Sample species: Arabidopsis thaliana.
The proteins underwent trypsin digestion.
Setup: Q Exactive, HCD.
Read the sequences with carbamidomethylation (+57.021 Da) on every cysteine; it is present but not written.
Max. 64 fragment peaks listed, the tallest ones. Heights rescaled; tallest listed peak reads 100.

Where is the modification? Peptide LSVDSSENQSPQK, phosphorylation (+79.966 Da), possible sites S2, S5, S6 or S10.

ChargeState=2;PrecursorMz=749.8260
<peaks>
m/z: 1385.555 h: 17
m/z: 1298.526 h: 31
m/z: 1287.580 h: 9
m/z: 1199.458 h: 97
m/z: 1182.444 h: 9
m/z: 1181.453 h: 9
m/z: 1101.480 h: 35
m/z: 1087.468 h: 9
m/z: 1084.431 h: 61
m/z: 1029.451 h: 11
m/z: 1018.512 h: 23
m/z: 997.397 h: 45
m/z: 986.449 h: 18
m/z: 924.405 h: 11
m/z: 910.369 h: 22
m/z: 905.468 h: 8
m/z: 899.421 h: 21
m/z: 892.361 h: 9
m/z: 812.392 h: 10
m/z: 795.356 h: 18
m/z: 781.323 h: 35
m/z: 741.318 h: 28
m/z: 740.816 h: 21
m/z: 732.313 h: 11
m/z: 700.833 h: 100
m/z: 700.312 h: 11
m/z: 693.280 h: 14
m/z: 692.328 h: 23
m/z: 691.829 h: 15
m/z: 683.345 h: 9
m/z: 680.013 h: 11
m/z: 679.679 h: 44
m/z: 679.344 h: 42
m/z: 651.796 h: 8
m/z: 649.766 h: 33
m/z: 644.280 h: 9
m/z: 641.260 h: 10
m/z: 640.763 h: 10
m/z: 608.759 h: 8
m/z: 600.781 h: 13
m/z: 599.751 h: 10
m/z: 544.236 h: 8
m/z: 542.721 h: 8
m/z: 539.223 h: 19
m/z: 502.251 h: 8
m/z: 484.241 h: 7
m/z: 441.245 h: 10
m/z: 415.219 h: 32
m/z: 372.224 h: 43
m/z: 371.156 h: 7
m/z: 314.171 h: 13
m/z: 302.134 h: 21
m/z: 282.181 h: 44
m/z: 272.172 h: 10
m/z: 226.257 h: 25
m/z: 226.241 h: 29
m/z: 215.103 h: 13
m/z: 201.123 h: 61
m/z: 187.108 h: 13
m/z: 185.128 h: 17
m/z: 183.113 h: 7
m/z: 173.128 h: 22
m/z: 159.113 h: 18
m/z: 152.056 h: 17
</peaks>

The signal assigned to y4 at 539.223, y6 at 781.323 and y7 at 910.369 is compatible with S10 and not with S6. Localization to S10 is in line with y6 at 781.323, y7 at 910.369 and y8 at 997.397; localization to S5 is not. What is seen for b2 at 201.123, y9 at 1084.431 and y10 at 1199.458 fits S10 and does not fit S2. LSVDSSENQS[Phospho]PQK, modified at S10.

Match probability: 0.99
Labelled peaks: prec-H3PO4²⁺ = 700.83 | y10 = 1199.46 | b2 = 201.12 | y9 = 1084.43 | y8 = 997.40 | b3-H2O = 282.18 | y3 = 372.22 | y6 = 781.32 | y10-H3PO4 = 1101.48 | y11²⁺ = 649.77 | b4 = 415.22 | y11 = 1298.53 | prec-NH3²⁺ = 741.32 | a2 = 173.13 | y7 = 910.37 | internal-SVD = 302.13 | prec-H2O²⁺ = 740.82 | y8-H3PO4 = 899.42 | y4 = 539.22 | internal-SV-CO = 159.11 | y9-H3PO4 = 986.45 | y12 = 1385.56 | y12²⁺ = 693.28 | internal-VD = 215.10 | y11-H3PO4²⁺ = 600.78 | internal-SV = 187.11 | b10-H3PO4 = 1029.45 | b7-H2O = 700.31 | y4-H3PO4 = 441.25 | y11-NH3²⁺ = 641.26 | y7-H3PO4 = 812.39 | y11-H2O²⁺ = 640.76 | y7-H2O = 892.36 | y6-H3PO4 = 683.35 | y12-H3PO4 = 1287.58 | y10-H2O = 1181.45 | y9²⁺ = 542.72 | b5 = 502.25 | b5-H2O = 484.24 | b2-H2O = 183.11